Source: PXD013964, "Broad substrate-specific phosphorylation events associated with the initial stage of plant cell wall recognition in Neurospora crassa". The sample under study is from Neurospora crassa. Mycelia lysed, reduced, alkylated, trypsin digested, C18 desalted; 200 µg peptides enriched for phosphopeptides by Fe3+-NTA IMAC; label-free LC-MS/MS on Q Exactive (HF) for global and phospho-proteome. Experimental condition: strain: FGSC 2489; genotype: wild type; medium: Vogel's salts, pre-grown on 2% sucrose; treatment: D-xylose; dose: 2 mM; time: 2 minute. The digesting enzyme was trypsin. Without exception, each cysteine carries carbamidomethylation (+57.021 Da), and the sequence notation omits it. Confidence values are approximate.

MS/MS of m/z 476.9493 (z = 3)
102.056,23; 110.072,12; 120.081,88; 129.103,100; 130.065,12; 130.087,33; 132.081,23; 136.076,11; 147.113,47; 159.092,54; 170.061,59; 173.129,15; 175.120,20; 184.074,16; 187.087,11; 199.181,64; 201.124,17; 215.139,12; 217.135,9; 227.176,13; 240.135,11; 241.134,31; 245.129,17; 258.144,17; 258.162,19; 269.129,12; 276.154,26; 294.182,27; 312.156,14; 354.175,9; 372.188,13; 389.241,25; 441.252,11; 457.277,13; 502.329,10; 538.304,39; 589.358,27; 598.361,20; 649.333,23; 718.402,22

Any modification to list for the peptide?
Negative.

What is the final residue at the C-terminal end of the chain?
Lysine (K).

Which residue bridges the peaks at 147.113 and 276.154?
The distance between the peaks is 129.041, which fits the residue mass of glutamate (E), 129.043.

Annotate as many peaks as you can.
147.11: y1 +K
276.15: y2 +E
389.24: y3 +L
502.33: y4 +L
589.36: y5 +S
718.40: y6 +E
227.18: b2 +LI
598.36: b5 +KNE
129.10: y1-H2O
130.09: y1-NH3
258.14: y2-H2O
199.18: a2
372.19: internal KNE
102.06: immonium E

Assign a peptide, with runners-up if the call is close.
LIKNELESLLEK
ID confidence: near certain
Not ruled out: nothing close